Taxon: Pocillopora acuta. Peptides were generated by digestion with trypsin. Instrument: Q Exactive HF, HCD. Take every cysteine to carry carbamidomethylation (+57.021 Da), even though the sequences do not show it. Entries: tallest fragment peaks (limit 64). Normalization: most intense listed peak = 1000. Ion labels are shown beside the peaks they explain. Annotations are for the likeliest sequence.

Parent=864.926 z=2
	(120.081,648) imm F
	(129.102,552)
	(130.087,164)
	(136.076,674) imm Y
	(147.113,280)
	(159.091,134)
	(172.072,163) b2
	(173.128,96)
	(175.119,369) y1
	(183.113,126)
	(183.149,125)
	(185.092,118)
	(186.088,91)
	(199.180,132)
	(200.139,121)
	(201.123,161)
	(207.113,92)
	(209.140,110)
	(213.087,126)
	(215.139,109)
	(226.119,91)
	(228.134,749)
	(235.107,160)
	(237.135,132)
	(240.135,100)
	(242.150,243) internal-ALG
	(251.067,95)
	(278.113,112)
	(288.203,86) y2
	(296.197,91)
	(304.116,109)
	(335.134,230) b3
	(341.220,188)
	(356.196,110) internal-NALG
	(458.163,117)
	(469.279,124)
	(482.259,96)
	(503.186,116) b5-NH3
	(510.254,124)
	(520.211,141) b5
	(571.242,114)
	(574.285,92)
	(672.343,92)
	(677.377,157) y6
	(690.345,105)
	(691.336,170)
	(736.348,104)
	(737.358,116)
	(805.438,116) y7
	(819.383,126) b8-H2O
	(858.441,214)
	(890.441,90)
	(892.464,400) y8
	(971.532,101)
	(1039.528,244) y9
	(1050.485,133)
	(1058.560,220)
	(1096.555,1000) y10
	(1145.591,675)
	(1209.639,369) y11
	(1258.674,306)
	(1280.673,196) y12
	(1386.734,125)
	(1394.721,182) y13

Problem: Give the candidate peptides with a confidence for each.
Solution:
1. NGYNALGFSQGGQFLR | 99%

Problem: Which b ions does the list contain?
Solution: b2, b3 and b5.

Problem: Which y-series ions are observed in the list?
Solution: y1, y2, y6, y7, y8, y9, y10, y11, y12 and y13.

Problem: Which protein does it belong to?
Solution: Palmitoyl-protein thioesterase 1 (pdam_00012904, A0A3M6U0P7, Pocillopora damicornis), residues 101 to 116; it is shared, with other genes numbering 1.